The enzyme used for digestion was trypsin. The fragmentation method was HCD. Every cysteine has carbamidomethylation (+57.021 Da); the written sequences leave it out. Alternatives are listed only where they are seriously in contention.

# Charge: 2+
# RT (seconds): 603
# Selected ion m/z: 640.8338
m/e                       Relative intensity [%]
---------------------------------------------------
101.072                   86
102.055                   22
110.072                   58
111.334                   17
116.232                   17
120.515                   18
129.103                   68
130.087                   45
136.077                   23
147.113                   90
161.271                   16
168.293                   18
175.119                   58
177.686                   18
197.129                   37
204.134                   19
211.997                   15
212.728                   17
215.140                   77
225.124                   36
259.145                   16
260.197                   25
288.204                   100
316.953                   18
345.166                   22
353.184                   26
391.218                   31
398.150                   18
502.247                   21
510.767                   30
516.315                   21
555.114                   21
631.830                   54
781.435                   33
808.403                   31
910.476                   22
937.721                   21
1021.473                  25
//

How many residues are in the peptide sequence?
The peptide is 10 residues long.

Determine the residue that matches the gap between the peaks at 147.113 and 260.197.
Gap of 113.084 observed, consistent with residue mass 113.084 for leucine or isoleucine (L/I).

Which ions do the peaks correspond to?
147.113  y1
101.072  immonium Q
215.140  a2
129.103  y1-H2O
110.072  immonium H
631.830  precursor-H2O²⁺
130.087  y1-NH3
225.124  b2-H2O
781.435  y6
391.218  y6²⁺
510.767  y8-H2O²⁺
353.184  b3-H2O
1021.473  b8
260.197  y2
910.476  y7
102.055  a1
516.315  y4

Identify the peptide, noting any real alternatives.
ELQEHQQQLK
How sure: firm, 99%

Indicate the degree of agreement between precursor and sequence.
Against the calculated m/z of 640.8333, the error is +0.8 ppm.